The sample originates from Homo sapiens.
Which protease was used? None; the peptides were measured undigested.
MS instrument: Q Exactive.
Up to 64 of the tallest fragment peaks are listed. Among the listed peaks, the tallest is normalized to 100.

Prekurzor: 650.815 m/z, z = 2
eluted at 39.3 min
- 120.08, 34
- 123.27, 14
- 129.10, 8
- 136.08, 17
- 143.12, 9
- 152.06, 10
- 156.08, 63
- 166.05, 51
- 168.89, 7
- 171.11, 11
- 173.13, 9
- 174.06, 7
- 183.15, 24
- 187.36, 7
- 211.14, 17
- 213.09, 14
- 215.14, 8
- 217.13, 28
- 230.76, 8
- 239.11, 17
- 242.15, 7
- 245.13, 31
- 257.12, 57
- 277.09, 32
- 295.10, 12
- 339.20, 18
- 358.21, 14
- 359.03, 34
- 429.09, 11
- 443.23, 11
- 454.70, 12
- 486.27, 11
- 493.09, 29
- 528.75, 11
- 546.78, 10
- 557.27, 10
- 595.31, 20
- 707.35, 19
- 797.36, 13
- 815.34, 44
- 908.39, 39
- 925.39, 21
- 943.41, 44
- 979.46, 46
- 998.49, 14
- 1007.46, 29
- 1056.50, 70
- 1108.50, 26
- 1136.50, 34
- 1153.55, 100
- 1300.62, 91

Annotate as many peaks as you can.
156.08 y1, 257.12 y2, 443.23 y4, 557.27 y5, 815.34 y7, 943.41 y8, 1056.50 y9, 528.75 y9++, 1153.55 y10, 245.13 b2, 358.21 b3, 486.27 b4, 239.11 y2-H2O, 797.36 y7-H2O, 217.13 a2, 1300.62 prec, 183.15 internal PL-CO, 211.14 internal PL, 242.15 internal LQ, 339.20 internal PLQ, 120.08 Imm-F

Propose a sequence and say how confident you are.
1. FPLQEENSVTH: 99%